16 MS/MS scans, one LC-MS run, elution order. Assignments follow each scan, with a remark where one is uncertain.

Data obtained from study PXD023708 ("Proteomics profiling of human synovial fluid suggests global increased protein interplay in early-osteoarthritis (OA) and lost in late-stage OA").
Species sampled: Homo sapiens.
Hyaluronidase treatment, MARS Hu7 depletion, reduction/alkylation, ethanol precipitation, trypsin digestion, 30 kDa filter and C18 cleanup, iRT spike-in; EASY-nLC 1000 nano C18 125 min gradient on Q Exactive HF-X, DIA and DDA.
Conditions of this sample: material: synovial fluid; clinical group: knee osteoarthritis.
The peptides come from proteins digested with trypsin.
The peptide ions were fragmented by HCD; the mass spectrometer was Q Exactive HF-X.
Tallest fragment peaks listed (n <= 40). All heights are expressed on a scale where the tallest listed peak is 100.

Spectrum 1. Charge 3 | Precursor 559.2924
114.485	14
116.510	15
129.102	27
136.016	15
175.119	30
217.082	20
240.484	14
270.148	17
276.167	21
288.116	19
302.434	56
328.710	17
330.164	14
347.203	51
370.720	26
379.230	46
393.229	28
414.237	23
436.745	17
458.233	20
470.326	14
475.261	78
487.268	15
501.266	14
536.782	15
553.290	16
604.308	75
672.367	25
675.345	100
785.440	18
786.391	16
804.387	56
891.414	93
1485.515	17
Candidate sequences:
  TK(cam)KQELSEAEQATR, 30%
  TKK(cam)QELSEAEQATR, 25%
  (cam)-TKKQELSEAEQATR, 15%
Positional isomers that this scan does not fully resolve.
Observed mass: 1674.855 Da
Peak annotations for the first candidate: 175.12: y1, 217.08: int. SE, 270.15: b2-NH3, 276.17: y2, 288.12: int. SEA, 330.16: int. ELS, 347.20: y3, 393.23: b6²⁺, 436.75: b7²⁺, 458.23: y4-NH3, 475.26: y4, 501.27: b8²⁺, 536.78: b9²⁺, 553.29: prec-H2O³⁺, 604.31: y5, 672.37: b5, 675.35: y6, 804.39: y7, 891.41: y8

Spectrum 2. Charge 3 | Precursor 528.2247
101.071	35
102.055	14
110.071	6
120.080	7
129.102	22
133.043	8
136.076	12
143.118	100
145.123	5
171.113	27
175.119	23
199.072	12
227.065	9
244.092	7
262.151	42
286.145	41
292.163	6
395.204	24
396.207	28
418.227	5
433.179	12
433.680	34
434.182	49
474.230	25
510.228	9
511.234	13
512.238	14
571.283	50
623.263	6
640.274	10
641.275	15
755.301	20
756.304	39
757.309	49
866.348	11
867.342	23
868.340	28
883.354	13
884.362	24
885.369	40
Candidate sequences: none found
Observed mass: 1581.652 Da

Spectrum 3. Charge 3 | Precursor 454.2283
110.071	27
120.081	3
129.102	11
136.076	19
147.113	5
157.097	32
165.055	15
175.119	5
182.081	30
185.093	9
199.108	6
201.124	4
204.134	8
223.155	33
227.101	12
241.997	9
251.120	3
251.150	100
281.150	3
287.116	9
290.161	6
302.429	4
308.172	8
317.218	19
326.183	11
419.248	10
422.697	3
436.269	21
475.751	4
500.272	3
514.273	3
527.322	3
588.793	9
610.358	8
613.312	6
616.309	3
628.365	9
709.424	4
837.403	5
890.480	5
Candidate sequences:
  SPPEISHGVVAHM, 85%
Chemical formula: C59H93N17O18S | Calculated mass: 1359.6605 Da | Precursor error: +1.9 ppm | Intensity explained: 22% | Bonds covered: 5 of 12 | Source protein: Complement factor H (CFH, P08603) | Observed mass: 1359.663 Da
Peak annotations: 110.07: imm(H), 157.10: a2, 185.09: b2, 287.12: y2, 308.17: int. VAH, 475.75: y9²⁺, 588.79: y11²⁺, 613.31: y6, 837.40: y8

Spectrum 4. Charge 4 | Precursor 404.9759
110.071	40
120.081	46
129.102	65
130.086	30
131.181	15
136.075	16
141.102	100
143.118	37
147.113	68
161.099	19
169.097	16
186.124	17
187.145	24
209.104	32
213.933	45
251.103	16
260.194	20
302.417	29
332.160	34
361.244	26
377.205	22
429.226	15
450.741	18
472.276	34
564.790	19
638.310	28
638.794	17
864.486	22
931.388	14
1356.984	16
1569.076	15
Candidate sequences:
  K(cam)YPVAHFIDQTLK, 50%
  (cam)-KYPVAHFIDQTLK, 25%
Positional isomers that this scan does not fully resolve.
Observed mass: 1615.874 Da
Peak annotations for the first candidate: 110.07: imm(H), 120.08: imm(F), 129.10: y1-H2O, 130.09: y1-NH3, 136.08: imm(Y), 147.11: y1, 209.10: int. AH, 260.19: y2, 332.16: b2-NH3, 361.24: y3, 377.21: b6²⁺, 450.74: b7²⁺, 472.28: y4-NH3, 564.79: b9²⁺, 864.49: y7

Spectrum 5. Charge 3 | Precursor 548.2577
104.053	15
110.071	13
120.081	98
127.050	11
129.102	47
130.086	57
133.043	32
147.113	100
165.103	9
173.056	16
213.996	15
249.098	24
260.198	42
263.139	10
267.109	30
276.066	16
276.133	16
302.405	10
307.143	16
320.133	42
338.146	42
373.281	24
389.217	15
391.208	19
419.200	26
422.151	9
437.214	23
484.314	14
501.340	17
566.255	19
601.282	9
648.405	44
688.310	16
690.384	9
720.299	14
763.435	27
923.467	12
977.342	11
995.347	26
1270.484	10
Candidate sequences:
  EHAVEGD(-h2o)C(cam)DFQLLK, 85%
Chemical formula: C71H107N19O24S | Calculated mass: 1641.7457 Da | Precursor error: +3.4 ppm | Intensity explained: 84% | Bonds covered: 11 of 13 | Source protein: Alpha-2-HS-glycoprotein (AHSG, P02765) | Observed mass: 1641.751 Da
Peak annotations: 110.07: imm(H), 120.08: imm(F), 129.10: y1-H2O, 130.09: y1-NH3, 133.04: imm(C(cam)), 147.11: y1, 249.10: b2-H2O, 260.20: y2, 267.11: b2, 276.07: int. C(cam)D, 276.13: int. FQ, 320.13: b3-H2O, 338.15: b3, 373.28: y3, 389.22: int. FQL, 419.20: b4-H2O, 437.21: b4, 484.31: y4-NH3, 501.34: y4, 566.26: b5, 648.41: y5, 720.30: b7, 763.44: y6, 923.47: y7, 977.34: b9-H2O, 995.35: b9, 1270.48: b11

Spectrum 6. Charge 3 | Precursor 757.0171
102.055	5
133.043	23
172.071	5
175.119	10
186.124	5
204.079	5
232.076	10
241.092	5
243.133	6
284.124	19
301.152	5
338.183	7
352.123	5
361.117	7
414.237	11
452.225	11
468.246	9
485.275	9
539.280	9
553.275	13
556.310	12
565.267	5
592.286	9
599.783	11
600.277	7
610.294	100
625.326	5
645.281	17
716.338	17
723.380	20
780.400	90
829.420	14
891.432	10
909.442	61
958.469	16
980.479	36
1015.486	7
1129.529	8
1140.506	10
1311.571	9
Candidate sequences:
  DK(cam)LAAC(cam)LEGNC(cam)AEGLGTNYR, 45%
  (cam)-DKLAAC(cam)LEGNC(cam)AEGLGTNYR, 25%
Positional isomers that this scan does not fully resolve.
Observed mass: 2268.029 Da
Peak annotations for the first candidate: 102.06: imm(E), 133.04: imm(C(cam)), 172.07: int. GN, 175.12: y1, 204.08: int. AC(cam)-CO, 232.08: int. AC(cam), 243.13: int. LE, 284.12: b2-NH3, 301.15: b2, 338.18: y2, 361.12: int. C(cam)AE, 414.24: b3, 452.23: y3, 468.25: b4-NH3, 485.28: b4, 539.28: b5-NH3, 553.28: y4, 556.31: b5, 565.27: b10²⁺, 592.29: y5-H2O, 610.29: y5, 645.28: b11²⁺, 716.34: b6, 723.38: y6, 780.40: y7, 829.42: b7, 891.43: y8-H2O, 909.44: y8, 958.47: b8, 980.48: y9, 1015.49: b9, 1129.53: b10, 1140.51: y10, 1311.57: y12

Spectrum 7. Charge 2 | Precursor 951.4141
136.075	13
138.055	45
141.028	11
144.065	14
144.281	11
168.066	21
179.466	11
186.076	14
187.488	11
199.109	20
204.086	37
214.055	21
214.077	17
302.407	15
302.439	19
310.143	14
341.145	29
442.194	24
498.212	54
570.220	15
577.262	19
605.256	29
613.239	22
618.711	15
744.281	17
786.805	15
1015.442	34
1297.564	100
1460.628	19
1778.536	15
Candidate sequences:
  TPENYPNAGLTMN(deam)YC(cam)R, 90%
Chemical formula: C80H120N22O28S2 | Calculated mass: 1900.8084 Da | Precursor error: +2.8 ppm | Intensity explained: 51% | Bonds covered: 6 of 15 | Source protein: Plasminogen (PLG, P00747) | Observed mass: 1900.814 Da
Peak annotations: 136.08: imm(Y), 199.11: b2, 310.14: b3-H2O, 341.15: int. PEN, 442.19: b4, 498.21: y3, 577.26: a5, 605.26: b5, 613.24: y4, 744.28: y5, 1297.56: y11, 1460.63: y12

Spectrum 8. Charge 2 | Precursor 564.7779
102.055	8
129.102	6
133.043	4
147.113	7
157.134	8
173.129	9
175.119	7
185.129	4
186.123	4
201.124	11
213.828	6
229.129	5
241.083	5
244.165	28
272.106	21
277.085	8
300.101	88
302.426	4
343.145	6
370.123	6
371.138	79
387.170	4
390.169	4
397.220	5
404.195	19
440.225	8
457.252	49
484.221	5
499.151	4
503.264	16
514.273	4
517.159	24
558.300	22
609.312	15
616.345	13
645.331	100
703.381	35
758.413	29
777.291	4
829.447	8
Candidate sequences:
  C(pyrocam)GVALSTPGGAR, 70%
Observed mass: 1127.541 Da
Peak annotations: 157.13: int. AL-CO, 173.13: int. LS-CO, 175.12: y1, 185.13: int. AL, 201.12: int. LS, 229.13: y2-NH3, 272.11: a3, 300.10: b3, 343.15: a4, 371.14: b4, 440.23: y5-NH3, 457.25: y5, 484.22: b5, 558.30: y6, 645.33: y7, 758.41: y8, 829.45: y9

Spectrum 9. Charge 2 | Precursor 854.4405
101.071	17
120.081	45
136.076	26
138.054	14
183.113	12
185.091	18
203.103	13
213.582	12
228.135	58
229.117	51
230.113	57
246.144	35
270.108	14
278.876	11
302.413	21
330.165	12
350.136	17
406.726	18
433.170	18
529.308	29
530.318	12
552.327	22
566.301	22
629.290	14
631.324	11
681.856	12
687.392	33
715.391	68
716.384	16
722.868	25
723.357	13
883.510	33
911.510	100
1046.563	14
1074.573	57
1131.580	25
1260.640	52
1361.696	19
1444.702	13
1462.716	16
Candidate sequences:
  RPALNYPVYGETTQV, 99%
Chemical formula: C77H118N20O24 | Calculated mass: 1706.8628 Da | Precursor error: +2.1 ppm | Intensity explained: 76% | Bonds covered: 9 of 14 | Source protein: Proteoglycan 4 (PRG4, Q92954) | Observed mass: 1706.866 Da
Peak annotations: 101.07: imm(Q), 136.08: imm(Y), 185.09: int. TT-H2O, 203.10: int. TT, 228.14: y2-H2O, 229.12: y2-NH3, 230.11: int. TQ, 246.14: y2, 330.17: y3-NH3, 350.14: int. YGE, 406.73: b7²⁺, 552.33: b5, 566.30: b10²⁺, 687.39: a6, 715.39: b6, 722.87: b13-H2O²⁺, 723.36: b13-NH3²⁺, 883.51: a8, 911.51: b8, 1074.57: b9, 1131.58: b10, 1260.64: b11, 1361.70: b12, 1444.70: b13-H2O, 1462.72: b13

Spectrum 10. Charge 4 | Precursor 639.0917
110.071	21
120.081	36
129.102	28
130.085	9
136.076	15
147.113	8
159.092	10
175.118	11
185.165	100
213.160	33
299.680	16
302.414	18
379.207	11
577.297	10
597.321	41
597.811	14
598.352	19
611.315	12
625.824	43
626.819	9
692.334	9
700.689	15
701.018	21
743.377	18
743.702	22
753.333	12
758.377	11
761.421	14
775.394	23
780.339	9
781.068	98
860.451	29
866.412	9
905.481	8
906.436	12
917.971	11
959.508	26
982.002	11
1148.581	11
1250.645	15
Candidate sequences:
  VILGAHQEVNLEPH(cam)VQEIEVSR, 30%
  VILGAHQE(cam)VNLEPHVQEIEVSR, 5%
Positional isomers that this scan does not fully resolve.
Observed mass: 2552.338 Da
Peak annotations for the first candidate: 110.07: imm(H), 175.12: y1, 185.17: a2, 213.16: b2, 379.21: int. LGAH, 577.30: y9²⁺, 625.82: y10²⁺, 700.69: y17³⁺, 701.02: y17³⁺+i, 743.38: y19³⁺, 781.07: y20³⁺, 860.45: y7, 917.97: y15²⁺, 959.51: y8, 982.00: y16²⁺, 1250.65: y10

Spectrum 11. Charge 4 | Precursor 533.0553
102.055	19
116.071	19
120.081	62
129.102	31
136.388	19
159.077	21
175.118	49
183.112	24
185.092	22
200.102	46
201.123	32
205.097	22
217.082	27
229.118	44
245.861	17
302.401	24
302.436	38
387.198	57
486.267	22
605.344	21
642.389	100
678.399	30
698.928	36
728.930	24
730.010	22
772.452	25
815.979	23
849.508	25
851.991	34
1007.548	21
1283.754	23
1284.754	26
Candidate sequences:
  LDAQASFLPKELAAQTIK(cam)K, 20%
  LDAQASFLPK(cam)ELAAQTIKK, 15%
Positional isomers that this scan does not fully resolve.
Observed mass: 2128.192 Da
Peak annotations for the first candidate: 102.06: imm(E), 120.08: imm(F), 129.10: y1-H2O, 201.12: a2, 229.12: b2, 642.39: y11²⁺, 698.93: y12²⁺, 772.45: y13²⁺, 815.98: y14²⁺, 1283.75: y11, 1284.75: y11+i

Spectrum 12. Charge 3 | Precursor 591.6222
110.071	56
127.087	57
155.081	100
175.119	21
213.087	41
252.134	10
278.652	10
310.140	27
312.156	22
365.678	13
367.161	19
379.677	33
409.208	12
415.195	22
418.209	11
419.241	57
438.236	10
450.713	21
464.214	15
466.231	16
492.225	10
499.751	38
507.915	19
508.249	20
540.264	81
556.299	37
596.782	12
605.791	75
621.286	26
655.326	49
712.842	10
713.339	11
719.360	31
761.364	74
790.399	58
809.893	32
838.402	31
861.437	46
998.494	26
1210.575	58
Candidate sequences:
  PGPPDVPDHAAYHPFR, 99%
Chemical formula: C82H113N23O22 | Calculated mass: 1771.8431 Da | Precursor error: +1.0 ppm | Intensity explained: 90% | Bonds covered: 13 of 15 | Source protein: Inter-alpha-trypsin inhibitor heavy chain H4 (ITIH4, Q14624) | Observed mass: 1771.845 Da
Peak annotations: 110.07: imm(H), 127.09: a2, 155.08: b2, 175.12: y1, 213.09: int. PD, 252.13: b3, 278.65: y4²⁺, 310.14: int. PPD, 312.16: int. PDV, 367.16: int. GPPD, 409.21: int. PPDV, 419.24: y3, 464.21: b5, 499.75: y8²⁺, 507.92: y13³⁺, 508.25: y13³⁺+i, 540.26: y14³⁺, 556.30: y4, 596.78: y10-H2O²⁺, 605.79: y10²⁺, 621.29: int. PPDVPD, 655.33: y11²⁺, 712.84: y12²⁺, 713.34: y12²⁺+i, 719.36: y5, 761.36: y13²⁺, 790.40: y6, 809.89: y14²⁺, 838.40: y15²⁺, 861.44: y7, 998.49: y8, 1210.58: y10

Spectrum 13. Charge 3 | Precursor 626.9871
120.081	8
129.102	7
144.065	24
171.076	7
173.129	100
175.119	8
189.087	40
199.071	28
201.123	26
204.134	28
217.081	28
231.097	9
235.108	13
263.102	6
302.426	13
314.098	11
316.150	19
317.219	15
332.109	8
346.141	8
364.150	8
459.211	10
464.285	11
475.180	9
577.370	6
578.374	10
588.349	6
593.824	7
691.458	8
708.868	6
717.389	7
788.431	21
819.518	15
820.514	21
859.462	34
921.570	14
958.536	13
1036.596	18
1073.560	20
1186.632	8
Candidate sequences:
  SLDFTELDVAAEK(cam)IDR, 65%
  SLDFTELDVAAEKID(cam)R, 5%
Positional isomers that this scan does not fully resolve.
Observed mass: 1877.939 Da
Peak annotations for the first candidate: 120.08: imm(F), 173.13: a2, 175.12: y1, 201.12: b2, 231.10: int. TE, 235.11: int. DF-CO, 263.10: int. DF, 316.15: b3, 346.14: int. DFT-H2O, 364.15: int. DFT, 459.21: int. TELD, 588.35: y4, 593.82: y10²⁺, 708.87: y12²⁺, 717.39: y5, 788.43: y6, 859.46: y7, 958.54: y8, 1073.56: y9, 1186.63: y10

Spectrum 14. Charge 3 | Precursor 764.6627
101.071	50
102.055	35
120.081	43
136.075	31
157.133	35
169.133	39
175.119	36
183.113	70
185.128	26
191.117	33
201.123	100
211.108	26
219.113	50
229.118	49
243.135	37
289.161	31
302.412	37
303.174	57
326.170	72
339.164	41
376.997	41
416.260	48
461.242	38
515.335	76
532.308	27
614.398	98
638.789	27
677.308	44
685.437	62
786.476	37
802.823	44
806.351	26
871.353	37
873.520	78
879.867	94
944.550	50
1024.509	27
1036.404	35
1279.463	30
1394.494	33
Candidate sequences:
  DLTGFPGPLN(deam)DQDN(deam)EDC(cam)INR, 80%
  DLTGFPGPLNDQ(deam)DN(deam)EDC(cam)INR, 15%
Positional isomers that this scan does not fully resolve.
Source protein: Alpha-2-macroglobulin (A2M, P01023) | Observed mass: 2290.966 Da
Peak annotations for the first candidate: 101.07: imm(Q), 102.06: imm(E), 120.08: imm(F), 175.12: y1, 201.12: a2, 211.11: b2-H2O, 229.12: b2, 289.16: y2, 326.17: int. PLN(deam), 677.31: y5, 802.82: y13²⁺, 806.35: y6, 871.35: y15-NH3²⁺, 879.87: y15²⁺, 1036.40: y8, 1279.46: y10, 1394.49: y11

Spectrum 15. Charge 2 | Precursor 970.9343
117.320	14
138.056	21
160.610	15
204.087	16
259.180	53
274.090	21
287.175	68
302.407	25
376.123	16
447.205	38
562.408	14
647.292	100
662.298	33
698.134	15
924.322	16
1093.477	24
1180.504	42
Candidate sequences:
  (+26)-FLC(cam)TGGVSPYADPNTC(cam)R, 40%
Observed mass: 1939.854 Da
Peak annotations: 259.18: a2, 287.18: b2, 447.21: b3, 647.29: y5, 662.30: b6, 1093.48: y9, 1180.50: y10

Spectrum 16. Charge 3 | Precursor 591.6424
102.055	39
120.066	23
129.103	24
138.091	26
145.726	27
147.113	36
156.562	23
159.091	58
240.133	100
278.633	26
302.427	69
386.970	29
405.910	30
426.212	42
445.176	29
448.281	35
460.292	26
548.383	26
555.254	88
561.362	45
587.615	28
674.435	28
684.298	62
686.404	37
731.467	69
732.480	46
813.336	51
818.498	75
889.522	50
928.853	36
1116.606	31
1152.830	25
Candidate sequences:
  (+26)-VNWEEEAASGLLTSLK, 90%
Calculated mass: 1771.8992 Da | Precursor error: +3.5 ppm | Intensity explained: 60% | Bonds covered: 12 of 15 | Source protein: Apolipoprotein B-100 (APOB, P04114) | Observed mass: 1771.905 Da
Peak annotations: 102.06: imm(E), 129.10: y1-H2O, 147.11: y1, 159.09: imm(W), 240.13: b2, 426.21: b3, 448.28: y4, 555.25: b4, 561.36: y5, 674.44: y6, 684.30: b5, 731.47: y7, 813.34: b6, 818.50: y8, 889.52: y9